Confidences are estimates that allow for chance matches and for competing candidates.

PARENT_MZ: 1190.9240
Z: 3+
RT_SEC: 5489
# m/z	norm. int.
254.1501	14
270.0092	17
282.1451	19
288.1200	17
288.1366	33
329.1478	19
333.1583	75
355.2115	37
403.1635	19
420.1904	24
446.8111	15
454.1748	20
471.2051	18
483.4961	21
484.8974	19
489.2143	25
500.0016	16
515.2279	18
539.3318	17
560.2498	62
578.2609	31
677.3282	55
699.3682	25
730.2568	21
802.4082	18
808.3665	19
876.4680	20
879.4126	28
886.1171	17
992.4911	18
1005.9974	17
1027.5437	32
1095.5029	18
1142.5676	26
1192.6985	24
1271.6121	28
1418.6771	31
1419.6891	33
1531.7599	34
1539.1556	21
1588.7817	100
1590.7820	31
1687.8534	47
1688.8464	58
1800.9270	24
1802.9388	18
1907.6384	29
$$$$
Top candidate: [+57.0215]-FQSSAVMALQEASEAYLVGLFEDTNLC[+57.0215]AIHAK (likely, 75%); or something else (unlikely, 25%)
Neutral mass: 3569.750 Da
Fragment annotation: 355.21 -> y3 +HAK; 539.33 -> y5 +AI; 699.37 -> y6 +C[+57.0215]; 1027.54 -> y9 +TNL; 1142.57 -> y10 +D; 1271.61 -> y11 +E; 1418.68 -> y12 +F; 1531.76 -> y13 +L; 1588.78 -> y14 +G; 1687.85 -> y15 +V; 1800.93 -> y16 +L; 333.16 -> b2 +[+57.0215]-FQ; 420.19 -> b3 +S; 578.26 -> b5 +SA; 677.33 -> b6 +V; 808.37 -> b7 +M; 879.41 -> b8 +A; 992.49 -> b9 +L; 403.16 -> b3-NH3; 489.21 -> b4-H2O; 560.25 -> b5-H2O; 288.12 -> int(EAS); 329.15 -> int(QEA); 1419.69 -> y12 isotope; 1688.85 -> y15 isotope

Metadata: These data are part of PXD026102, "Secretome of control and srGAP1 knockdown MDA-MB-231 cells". The material is from Homo sapiens. Experimental condition: strain: MDA-MB-231; material: conditioned medium (secretome); health: breast cancer; time: 48 h conditioning. Proteins were subjected to digestion with trypsin. Analysis was carried out on Q Exactive HF.